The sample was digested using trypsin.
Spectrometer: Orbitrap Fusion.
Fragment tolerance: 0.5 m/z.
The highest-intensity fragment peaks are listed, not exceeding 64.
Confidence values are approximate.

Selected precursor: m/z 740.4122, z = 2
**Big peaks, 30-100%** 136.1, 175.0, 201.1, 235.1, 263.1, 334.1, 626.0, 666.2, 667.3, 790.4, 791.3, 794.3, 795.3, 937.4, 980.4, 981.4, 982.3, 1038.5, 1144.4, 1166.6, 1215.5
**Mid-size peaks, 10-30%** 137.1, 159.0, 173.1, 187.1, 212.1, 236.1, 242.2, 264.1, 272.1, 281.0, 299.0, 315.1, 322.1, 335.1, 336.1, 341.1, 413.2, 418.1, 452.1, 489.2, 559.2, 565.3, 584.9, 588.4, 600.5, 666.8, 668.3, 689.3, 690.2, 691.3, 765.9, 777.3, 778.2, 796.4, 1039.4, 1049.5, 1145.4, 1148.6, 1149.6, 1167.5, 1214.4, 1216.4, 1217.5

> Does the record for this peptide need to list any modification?
Modifications to report: none.

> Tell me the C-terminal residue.
R (arginine).

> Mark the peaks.
1038.5	y9
790.4	y7
937.4	y8
201.1	b2
1166.6	y10
175.0	y1
1039.4	y9 isotope
1148.6	y10-H2O
489.2	y4
173.1	a2
689.3	y6
1167.5	y10 isotope
272.1	y2-NH3
588.4	y5

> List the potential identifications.
ISIQTFTTVTVNR (confidence 0.99)